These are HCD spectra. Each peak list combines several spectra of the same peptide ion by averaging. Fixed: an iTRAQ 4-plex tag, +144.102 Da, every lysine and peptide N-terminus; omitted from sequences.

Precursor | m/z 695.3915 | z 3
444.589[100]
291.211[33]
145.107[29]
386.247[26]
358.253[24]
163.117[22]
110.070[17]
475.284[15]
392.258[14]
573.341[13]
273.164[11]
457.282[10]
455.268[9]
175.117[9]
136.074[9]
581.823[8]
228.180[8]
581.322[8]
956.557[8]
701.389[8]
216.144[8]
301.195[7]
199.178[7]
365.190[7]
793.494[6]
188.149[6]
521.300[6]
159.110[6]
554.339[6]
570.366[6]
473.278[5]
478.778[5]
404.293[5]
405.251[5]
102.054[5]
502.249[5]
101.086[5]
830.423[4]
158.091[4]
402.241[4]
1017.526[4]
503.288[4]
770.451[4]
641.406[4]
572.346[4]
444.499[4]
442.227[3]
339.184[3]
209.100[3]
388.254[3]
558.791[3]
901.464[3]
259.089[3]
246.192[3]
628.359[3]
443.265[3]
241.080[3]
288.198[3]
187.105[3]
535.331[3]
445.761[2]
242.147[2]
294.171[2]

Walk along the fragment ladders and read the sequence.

The precursor ion at m/z 695.3915 carries charge 3+, so its neutral mass is 2083.153 Da.

For the y series, read from the C-terminus and start from water plus a proton (19.018):
y1 291.211: +272.193 = K(+144.10)
y2 392.258: +101.047 = T
y3 521.300: +129.042 = E
y4 793.494: +272.194 = K(+144.10)
y5 956.557: +163.063 = Y
Interval from the last y ion to the full peptide (MH+): 1127.60 = a stretch that the mass alone does not identify

b ladder (N-terminus first), start = proton (1.007):
b1 216.144: +215.137 = A with the terminal +144.10
b2 273.164: +57.020 = G
b3 386.247: +113.083 = L/I
b4 473.278: +87.031 = S
b5 572.346: +99.068 = V
b6 701.389: +129.043 = E
b7 830.423: +129.034 = E
b8 901.464: +71.041 = A

Between the cleavages of b 901.464 and y 956.557, by the precursor mass: 227.15 = perhaps A + R, or L/I + N, or Q + V (order unknown)

These steps get as far as AGLSVEEA[227.15 Da]YKETK, leaving the gaps open. I and L are not distinguished.

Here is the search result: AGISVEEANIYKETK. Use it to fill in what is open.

NI weighs 227.127, for the gap of 227.15.
Whole peptide: calculated 2083.153 Da, measured 2083.153.

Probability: 0.99
Ion assignments: 102.054 E immonium; 136.074 Y immonium; 145.107 cleaved tag; 188.149 a(1); 216.144 b(1); 273.164 b(2); 291.211 y(1); 358.253 a(3); 386.247 b(3); 392.258 y(2); 455.268 b(4)-H2O; 473.278 b(4); 478.778 y(5) 2+; 503.288 y(3)-H2O; 521.300 y(3); 554.339 b(5)-H2O; 572.346 b(5); 701.389 b(6); 793.494 y(4); 830.423 b(7); 901.464 b(8); 956.557 y(5)